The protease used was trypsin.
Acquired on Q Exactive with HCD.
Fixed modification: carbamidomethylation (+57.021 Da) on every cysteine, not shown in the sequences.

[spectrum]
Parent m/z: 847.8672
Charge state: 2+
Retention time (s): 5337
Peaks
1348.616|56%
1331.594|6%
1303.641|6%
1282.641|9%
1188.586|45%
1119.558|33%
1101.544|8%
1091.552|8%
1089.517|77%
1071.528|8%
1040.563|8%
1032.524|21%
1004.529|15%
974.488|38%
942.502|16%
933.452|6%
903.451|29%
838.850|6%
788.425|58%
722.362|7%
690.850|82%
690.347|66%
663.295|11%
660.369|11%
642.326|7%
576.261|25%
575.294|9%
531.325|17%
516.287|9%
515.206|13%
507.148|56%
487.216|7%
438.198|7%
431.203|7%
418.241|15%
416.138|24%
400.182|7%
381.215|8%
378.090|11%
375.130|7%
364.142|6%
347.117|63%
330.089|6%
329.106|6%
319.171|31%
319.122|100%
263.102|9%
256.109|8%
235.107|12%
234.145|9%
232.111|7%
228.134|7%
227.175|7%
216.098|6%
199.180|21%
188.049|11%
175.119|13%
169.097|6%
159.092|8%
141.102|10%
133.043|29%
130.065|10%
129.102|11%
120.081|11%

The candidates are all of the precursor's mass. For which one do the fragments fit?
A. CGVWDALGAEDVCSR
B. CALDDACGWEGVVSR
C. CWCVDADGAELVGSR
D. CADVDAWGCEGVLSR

Final answer: C, CWCVDADGAELVGSR. The b and y ions that match come to 1 for A, 1 for B, 13 for C and 4 for D.

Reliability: secure, 99%
What each peak is: [(175.119, "y1 +R"), (319.171, "y3 +GS"), (418.241, "y4 +V"), (531.325, "y5 +L"), (660.369, "y6 +E"), (788.425, "y8 +GA"), (903.451, "y9 +D"), (974.488, "y10 +A"), (1089.517, "y11 +D"), (1188.586, "y12 +V"), (1348.616, "y13 +C"), (347.117, "b2 +CW"), (507.148, "b3 +C"), (1331.594, "y13-NH3"), (329.106, "b2-H2O"), (133.043, "a1"), (319.122, "a2"), (159.092, "W immonium")]